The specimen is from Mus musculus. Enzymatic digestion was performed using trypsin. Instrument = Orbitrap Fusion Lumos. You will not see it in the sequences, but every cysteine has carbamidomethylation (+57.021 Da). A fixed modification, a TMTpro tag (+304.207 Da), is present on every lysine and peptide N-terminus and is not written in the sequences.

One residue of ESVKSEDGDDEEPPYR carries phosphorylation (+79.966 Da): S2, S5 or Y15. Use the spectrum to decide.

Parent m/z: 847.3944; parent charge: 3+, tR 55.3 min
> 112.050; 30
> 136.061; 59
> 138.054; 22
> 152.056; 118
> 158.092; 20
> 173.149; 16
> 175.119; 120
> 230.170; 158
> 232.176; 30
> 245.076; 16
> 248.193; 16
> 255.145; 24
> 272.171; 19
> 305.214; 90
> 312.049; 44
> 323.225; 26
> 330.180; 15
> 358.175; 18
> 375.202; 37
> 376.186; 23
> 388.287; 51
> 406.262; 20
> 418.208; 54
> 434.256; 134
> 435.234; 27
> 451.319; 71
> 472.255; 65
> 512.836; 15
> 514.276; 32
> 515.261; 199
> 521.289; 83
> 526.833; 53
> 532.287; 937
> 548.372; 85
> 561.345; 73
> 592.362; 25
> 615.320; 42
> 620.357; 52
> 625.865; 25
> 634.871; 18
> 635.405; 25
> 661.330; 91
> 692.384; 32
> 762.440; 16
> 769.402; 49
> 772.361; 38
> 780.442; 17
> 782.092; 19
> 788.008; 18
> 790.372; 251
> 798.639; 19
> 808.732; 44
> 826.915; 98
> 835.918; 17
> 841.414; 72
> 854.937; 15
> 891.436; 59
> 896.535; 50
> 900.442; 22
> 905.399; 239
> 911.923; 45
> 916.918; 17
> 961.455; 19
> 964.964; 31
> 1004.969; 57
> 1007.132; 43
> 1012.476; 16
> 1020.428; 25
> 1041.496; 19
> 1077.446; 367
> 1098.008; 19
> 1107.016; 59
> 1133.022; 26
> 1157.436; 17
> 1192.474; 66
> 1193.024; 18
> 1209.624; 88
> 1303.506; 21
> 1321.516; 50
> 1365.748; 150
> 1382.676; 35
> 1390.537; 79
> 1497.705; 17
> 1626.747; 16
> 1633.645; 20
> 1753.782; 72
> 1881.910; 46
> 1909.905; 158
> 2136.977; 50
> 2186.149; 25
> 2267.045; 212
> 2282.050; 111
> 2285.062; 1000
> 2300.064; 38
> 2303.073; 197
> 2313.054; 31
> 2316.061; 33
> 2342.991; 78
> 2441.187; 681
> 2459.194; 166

It sits on S5: ESVKS[Phospho]EDGDDEEPPYR. Ion(s) b2 at 521.289, b4^2 at 526.833 and b3 at 620.357: match for S5, no match for S2. Compatible with y4 at 532.287, y6 at 790.372 and y9 at 1077.446: S5. Not compatible: Y15.

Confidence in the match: very strong
Annotation: 175.119 y1, 435.234 y3, 532.287 y4, 661.330 y5, 790.372 y6, 905.399 y7, 1020.428 y8, 1077.446 y9, 1192.474 y10, 1321.516 y11, 434.256 b1, 521.289 b2, 620.357 b3, 526.833 b4^2, 158.092 y1-NH3, 418.208 y3-NH3, 514.276 y4-H2O, 515.261 y4-NH3, 772.361 y6-H2O, 1303.506 y11-H2O, 1390.537 y12-H3PO4, 911.923 y13-H3PO4^2, 961.455 y14-H3PO4^2, 1004.969 y15-H3PO4^2, 561.345 b5-H3PO4^2, 625.865 b6-H3PO4^2, 1365.748 b7-H3PO4, 769.402 b9-H3PO4^2, 826.915 b10-H3PO4^2, 891.436 b11-H3PO4^2, 406.262 a1, 592.362 a3, 245.076 int(ED), 358.175 int(PPY), 305.214 intact tag